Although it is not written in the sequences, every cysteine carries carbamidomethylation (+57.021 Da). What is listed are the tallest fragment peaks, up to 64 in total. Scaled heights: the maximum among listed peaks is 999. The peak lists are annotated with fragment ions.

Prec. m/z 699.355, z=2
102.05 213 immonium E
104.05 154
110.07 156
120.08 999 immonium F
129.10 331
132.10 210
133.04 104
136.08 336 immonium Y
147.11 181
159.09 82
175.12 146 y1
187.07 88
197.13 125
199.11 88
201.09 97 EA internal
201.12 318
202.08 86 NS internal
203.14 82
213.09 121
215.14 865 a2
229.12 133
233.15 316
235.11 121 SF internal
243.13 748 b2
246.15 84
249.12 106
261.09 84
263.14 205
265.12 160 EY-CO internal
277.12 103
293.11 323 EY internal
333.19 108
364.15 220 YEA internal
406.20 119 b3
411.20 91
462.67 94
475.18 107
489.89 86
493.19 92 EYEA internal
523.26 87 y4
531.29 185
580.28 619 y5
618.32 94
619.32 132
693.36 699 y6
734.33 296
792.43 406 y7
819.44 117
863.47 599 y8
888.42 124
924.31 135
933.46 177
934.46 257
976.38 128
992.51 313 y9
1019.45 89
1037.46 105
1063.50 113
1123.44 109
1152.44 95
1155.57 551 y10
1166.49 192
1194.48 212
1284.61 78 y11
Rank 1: IEYEAVIGNSFR
Certainty: 0.99
Modifications: none | Theoretical neutral mass: 1396.6987 Da | Matched intensity: 56% | Cleavages seen: 9 of 11 | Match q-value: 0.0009 | Protein: Plasminogen-like (LOC116303098, A0A6P8ING9) | Measured neutral mass: 1396.695 Da

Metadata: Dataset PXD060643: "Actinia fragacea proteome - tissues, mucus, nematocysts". The sample material stems from Actinia fragacea. enzyme=trypsin. These are HCD spectra acquired on Q Exactive HF.